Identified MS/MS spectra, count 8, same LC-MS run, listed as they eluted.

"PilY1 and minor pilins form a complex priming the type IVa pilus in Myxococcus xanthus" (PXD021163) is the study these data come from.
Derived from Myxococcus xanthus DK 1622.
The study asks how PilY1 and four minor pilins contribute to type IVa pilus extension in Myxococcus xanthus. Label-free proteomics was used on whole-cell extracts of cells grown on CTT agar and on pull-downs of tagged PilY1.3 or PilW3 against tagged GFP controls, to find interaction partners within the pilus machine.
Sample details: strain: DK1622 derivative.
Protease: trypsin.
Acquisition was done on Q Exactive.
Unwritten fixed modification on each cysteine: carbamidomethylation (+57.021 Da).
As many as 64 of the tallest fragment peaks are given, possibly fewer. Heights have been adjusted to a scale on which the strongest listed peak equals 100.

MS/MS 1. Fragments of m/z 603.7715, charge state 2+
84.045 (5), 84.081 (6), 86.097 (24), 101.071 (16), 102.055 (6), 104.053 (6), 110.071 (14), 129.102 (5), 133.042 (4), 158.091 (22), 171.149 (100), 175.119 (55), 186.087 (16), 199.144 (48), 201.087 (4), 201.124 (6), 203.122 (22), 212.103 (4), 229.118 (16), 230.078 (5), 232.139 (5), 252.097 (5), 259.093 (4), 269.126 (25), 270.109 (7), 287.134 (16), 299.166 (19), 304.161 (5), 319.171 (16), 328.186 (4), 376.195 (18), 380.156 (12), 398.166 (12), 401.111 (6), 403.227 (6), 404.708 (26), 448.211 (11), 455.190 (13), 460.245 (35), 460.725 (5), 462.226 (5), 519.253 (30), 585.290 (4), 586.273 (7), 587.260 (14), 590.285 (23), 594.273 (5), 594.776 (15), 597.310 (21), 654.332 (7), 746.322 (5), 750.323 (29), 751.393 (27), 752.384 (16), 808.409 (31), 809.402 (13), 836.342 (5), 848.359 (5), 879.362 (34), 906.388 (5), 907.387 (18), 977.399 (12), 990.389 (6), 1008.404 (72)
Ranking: {"VVEECAAESGR": "90%"}
PTMs: only the fixed ones
Theoretical neutral mass: 1205.5347 Da
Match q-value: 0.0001
Protein's organism: Myxococcus xanthus
Observed mass: 1205.528 Da
Labelled peaks: immonium E-H2O at 84.05; immonium E at 102.06; immonium C(cam) at 133.04; y1-NH3 at 158.09; a2 at 171.15; y1 at 175.12; b2 at 199.14; internal AE at 201.09; internal VE-CO at 201.12; internal VE at 229.12; y2 at 232.14; internal EE at 259.09; y6-NH3^2 at 287.13; y3 at 319.17; b3 at 328.19; y4 at 448.21; y5 at 519.25; y6 at 590.29; precursor-H2O^2 at 594.78; y7 at 750.32; y8 at 879.36; y9-H2O at 990.39; y9 at 1008.40

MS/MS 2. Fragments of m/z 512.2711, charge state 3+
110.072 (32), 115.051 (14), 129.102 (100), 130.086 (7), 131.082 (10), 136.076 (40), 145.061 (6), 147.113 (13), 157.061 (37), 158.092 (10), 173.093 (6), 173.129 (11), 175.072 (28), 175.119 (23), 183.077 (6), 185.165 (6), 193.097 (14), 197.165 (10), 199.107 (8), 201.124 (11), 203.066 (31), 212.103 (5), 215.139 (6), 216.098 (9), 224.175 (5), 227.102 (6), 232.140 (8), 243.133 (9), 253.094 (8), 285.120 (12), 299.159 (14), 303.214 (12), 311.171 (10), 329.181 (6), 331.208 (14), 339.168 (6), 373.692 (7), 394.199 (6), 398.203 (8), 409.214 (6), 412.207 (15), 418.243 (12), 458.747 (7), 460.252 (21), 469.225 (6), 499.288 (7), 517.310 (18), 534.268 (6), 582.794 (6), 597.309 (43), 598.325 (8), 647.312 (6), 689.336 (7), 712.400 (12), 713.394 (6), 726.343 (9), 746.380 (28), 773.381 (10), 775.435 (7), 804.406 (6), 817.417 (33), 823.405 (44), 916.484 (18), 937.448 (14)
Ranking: {"KLEAGVNPEHEVGR": "99%"}
PTMs: none
Theoretical neutral mass: 1533.7900 Da
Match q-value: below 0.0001
Protein's organism: Myxococcus xanthus
Observed mass: 1533.791 Da
Labelled peaks: immonium H at 110.07; y1-NH3 at 158.09; y1 at 175.12; b2-H2O at 224.18; y2 at 232.14; y5^2 at 299.16; internal VNP at 311.17; y3 at 331.21; y7^2 at 412.21; y4 at 460.25; y8^2 at 469.23; b5 at 499.29; y11^2 at 582.79; y5 at 597.31; y12^2 at 647.31; b7 at 712.40; y7 at 823.41; y8 at 937.45
Likely co-fragmented peptide: SDSGASIVAGGDVDRK/3 at m/z 511.92, with y1 at 147.11; b2 at 203.07; y2 at 303.21; y3 at 418.24; y4 at 517.31; y7 at 746.38; y8 at 817.42; y9 at 916.48

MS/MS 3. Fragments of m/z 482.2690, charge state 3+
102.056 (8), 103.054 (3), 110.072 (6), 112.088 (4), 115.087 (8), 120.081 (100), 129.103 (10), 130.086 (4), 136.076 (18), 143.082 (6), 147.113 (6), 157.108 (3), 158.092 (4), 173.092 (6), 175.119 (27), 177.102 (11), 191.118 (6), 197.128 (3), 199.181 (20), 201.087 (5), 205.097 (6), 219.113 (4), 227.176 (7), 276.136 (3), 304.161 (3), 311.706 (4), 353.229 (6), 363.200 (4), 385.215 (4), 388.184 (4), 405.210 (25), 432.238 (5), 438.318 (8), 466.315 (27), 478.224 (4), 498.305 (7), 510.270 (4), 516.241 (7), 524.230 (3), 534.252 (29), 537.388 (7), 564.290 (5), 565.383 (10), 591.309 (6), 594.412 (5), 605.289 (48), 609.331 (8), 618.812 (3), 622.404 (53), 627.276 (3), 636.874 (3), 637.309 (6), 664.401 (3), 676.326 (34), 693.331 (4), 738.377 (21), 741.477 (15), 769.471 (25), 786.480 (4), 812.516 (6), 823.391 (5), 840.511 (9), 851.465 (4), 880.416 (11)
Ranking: {"RPVLVGFAAETER": "99%"}
PTMs: none
Theoretical neutral mass: 1443.7834 Da
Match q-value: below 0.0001
Protein's organism: Myxococcus xanthus
Observed mass: 1443.785 Da
Labelled peaks: immonium E at 102.06; immonium R-NH3 at 112.09; internal AA-CO at 115.09; immonium F at 120.08; internal AA at 143.08; y1-H2O at 157.11; y1-NH3 at 158.09; internal AE-CO at 173.09; y1 at 175.12; internal GF-CO at 177.10; internal FA-CO at 191.12; internal PV at 197.13; internal AE at 201.09; internal GF at 205.10; internal FA at 219.11; internal GFA at 276.14; y2 at 304.16; b6^2 at 311.71; b3 at 353.23; y3-NH3 at 388.18; y3 at 405.21; a4 at 438.32; b4 at 466.32; y4-H2O at 516.24; y4 at 534.25; a5 at 537.39; b5 at 565.38; a6 at 594.41; y5 at 605.29; b6 at 622.40; y6 at 676.33; a7 at 741.48; b7 at 769.47; a8 at 812.52; y7 at 823.39; b8 at 840.51; y8 at 880.42

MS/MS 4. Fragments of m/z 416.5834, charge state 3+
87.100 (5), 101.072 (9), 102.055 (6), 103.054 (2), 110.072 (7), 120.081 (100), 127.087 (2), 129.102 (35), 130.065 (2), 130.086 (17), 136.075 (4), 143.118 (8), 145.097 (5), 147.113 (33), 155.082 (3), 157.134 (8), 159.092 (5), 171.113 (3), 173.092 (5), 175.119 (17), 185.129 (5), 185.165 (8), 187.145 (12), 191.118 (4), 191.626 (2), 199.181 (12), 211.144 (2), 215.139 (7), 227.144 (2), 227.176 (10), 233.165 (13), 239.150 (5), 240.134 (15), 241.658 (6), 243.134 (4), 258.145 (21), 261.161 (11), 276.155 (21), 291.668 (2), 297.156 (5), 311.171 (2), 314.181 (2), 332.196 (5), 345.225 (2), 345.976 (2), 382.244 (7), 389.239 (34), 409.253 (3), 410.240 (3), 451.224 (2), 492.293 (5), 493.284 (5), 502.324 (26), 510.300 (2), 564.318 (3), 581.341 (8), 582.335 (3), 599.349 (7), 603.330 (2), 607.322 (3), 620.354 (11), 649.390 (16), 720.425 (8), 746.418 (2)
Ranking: {"QKGITAFLLEK": "99%"}
PTMs: none
Theoretical neutral mass: 1246.7285 Da
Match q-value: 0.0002
Protein's organism: Myxococcus xanthus
Observed mass: 1246.728 Da
Labelled peaks: a1 at 101.07; immonium E at 102.06; b2-H2O^2 at 120.08; y1-H2O at 129.10; y1-NH3 at 130.09; internal GI-CO at 143.12; internal TA-CO at 145.10; y1 at 147.11; internal TA-H2O at 155.08; internal GI at 171.11; internal TA at 173.09; internal IT-CO at 187.15; internal LL-CO at 199.18; internal IT at 215.14; internal LL at 227.18; internal FL-CO at 233.17; b2-H2O at 239.15; b2-NH3 at 240.13; internal LE at 243.13; y2-H2O at 258.15; internal FL at 261.16; y2 at 276.16; b6-NH3^2 at 291.67; b3-NH3 at 297.16; b3 at 314.18; internal AFL at 332.20; y3 at 389.24; b4-H2O at 409.25; b4-NH3 at 410.24; y4 at 502.32; b5-H2O at 510.30; b6-H2O at 581.34; b6 at 599.35; y5 at 649.39; y6 at 720.43; b7 at 746.42

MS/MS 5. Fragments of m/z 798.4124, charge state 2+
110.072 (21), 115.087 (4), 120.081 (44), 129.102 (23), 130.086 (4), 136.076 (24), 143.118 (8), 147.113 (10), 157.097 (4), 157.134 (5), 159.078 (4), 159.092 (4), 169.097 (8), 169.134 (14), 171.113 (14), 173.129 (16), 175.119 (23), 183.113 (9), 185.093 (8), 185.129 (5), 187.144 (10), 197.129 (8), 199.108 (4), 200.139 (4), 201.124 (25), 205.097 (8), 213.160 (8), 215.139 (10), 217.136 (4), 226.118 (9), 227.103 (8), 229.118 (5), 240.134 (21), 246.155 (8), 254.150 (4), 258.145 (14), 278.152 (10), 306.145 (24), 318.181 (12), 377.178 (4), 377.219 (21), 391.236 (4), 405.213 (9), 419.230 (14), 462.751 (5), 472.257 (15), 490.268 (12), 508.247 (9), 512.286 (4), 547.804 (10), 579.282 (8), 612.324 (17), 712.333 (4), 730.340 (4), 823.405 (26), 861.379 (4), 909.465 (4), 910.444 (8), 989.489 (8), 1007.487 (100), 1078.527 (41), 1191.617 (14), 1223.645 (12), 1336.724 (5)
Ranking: {"VTGFLAPSPFATEMK": "99%"}
PTMs: none
Theoretical neutral mass: 1594.8065 Da
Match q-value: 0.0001
Protein's organism: Myxococcus xanthus
Observed mass: 1594.810 Da
Labelled peaks: immonium F at 120.08; y1-H2O at 129.10; y1-NH3 at 130.09; y1 at 147.11; internal PS-CO at 157.10; internal LA-CO at 157.13; internal TG at 159.08; internal AP at 169.10; a2 at 173.13; b2-H2O at 183.11; internal PS at 185.09; internal LA at 185.13; b2 at 201.12; internal GF at 205.10; b3-H2O at 240.13; b3 at 258.15; y2 at 278.15; internal TGF at 306.15; internal GFL at 318.18; a4 at 377.22; b4 at 405.21; internal TGFL at 419.23; y4 at 508.25; y5 at 579.28; y7 at 823.41; y8 at 910.44; y9-H2O at 989.49; y9 at 1007.49; y10 at 1078.53; y11 at 1191.62

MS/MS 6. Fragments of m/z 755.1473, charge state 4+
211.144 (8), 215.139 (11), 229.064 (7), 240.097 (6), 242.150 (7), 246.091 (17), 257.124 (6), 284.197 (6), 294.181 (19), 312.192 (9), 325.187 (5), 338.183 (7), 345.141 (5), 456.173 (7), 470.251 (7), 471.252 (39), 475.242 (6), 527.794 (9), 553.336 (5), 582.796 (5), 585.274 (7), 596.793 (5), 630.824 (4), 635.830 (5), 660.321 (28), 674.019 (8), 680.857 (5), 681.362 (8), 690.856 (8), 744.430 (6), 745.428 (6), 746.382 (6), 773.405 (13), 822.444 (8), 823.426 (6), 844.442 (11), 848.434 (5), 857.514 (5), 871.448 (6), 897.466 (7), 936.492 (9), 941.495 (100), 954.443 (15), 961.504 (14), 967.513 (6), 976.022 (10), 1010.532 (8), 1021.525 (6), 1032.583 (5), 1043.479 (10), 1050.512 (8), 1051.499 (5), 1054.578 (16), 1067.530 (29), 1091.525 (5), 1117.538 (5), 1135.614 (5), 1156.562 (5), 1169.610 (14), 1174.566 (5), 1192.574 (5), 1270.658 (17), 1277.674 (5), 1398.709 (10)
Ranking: {"MNTSALHAQLPLTLQQTDLPALGQHYR": "99%"}
PTMs: none
Theoretical neutral mass: 3016.5553 Da
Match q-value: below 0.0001
Protein's organism: Myxococcus xanthus
Observed mass: 3016.560 Da
Labelled peaks: internal LP at 211.14; internal LT at 215.14; b2-NH3 at 229.06; internal QL at 242.15; b2 at 246.09; internal QQ at 257.12; internal PLT-H2O at 294.18; internal PLT at 312.19; y2 at 338.18; internal QTD at 345.14; y8^2 at 471.25; y3 at 475.24; y9^2 at 527.79; internal PLTLQ at 553.34; b11^2 at 582.80; b12-NH3^2 at 630.82; y11^2 at 635.83; y5 at 660.32; b13-H2O^2 at 680.86; y12-H2O^2 at 690.86; y6 at 773.41; y7 at 844.44; y8 at 941.50; b9 at 954.44; y17-NH3^2 at 967.51; y17^2 at 976.02; b10-NH3 at 1050.51; y9 at 1054.58; b10 at 1067.53; y10 at 1169.61; y11 at 1270.66; b12 at 1277.67; y12 at 1398.71

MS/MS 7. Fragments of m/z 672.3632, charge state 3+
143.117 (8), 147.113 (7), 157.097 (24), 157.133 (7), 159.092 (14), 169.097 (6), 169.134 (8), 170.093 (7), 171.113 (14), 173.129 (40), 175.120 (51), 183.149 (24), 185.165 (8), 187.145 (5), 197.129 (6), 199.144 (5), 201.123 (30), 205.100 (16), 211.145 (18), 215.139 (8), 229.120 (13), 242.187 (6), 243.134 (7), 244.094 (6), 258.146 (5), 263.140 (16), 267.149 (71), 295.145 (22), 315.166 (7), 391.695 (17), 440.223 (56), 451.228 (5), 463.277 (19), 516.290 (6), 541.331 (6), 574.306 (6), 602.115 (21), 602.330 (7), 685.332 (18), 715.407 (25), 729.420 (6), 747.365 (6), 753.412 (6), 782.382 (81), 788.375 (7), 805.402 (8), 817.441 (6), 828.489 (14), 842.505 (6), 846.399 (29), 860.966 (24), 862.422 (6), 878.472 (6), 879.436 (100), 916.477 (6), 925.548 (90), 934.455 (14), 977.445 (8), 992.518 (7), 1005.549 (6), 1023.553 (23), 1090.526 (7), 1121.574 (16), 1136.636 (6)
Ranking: {"FFTSLGLKELPPSFFER": "99%"}
PTMs: none
Theoretical neutral mass: 2014.0564 Da
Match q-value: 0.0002
Protein's organism: Myxococcus xanthus
Observed mass: 2014.068 Da
Labelled peaks: internal LG-CO at 143.12; internal LG at 171.11; internal SL-CO at 173.13; y1 at 175.12; internal LP-CO at 183.15; internal SL at 201.12; internal LP at 211.15; internal EL-CO at 215.14; internal LK at 242.19; internal EL at 243.13; internal KE at 258.15; a2 at 267.15; b2 at 295.15; y6^2 at 391.70; y7^2 at 440.22; y3 at 451.23; y5 at 685.33; y6 at 782.38; y15^2 at 860.97; y7-NH3 at 862.42; y7 at 879.44; y8 at 992.52; b9-H2O at 1005.55; b9 at 1023.55; y9 at 1121.57; b10 at 1136.64

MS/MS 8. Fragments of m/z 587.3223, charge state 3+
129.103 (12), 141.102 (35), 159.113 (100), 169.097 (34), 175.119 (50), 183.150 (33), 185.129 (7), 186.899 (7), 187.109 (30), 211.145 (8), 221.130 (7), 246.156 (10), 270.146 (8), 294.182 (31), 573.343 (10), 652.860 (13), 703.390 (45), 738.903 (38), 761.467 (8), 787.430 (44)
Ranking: {"SVPATFLGIWDELRR": "90%"}
PTMs: none
Theoretical neutral mass: 1758.9417 Da
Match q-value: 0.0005
Protein's organism: Myxococcus xanthus
Observed mass: 1758.945 Da
Labelled peaks: a2 at 159.11; b2-H2O at 169.10; y1 at 175.12; b2 at 187.11; internal PAT at 270.15; y4 at 573.34; y10^2 at 652.86; y11^2 at 703.39; y12^2 at 738.90; y13^2 at 787.43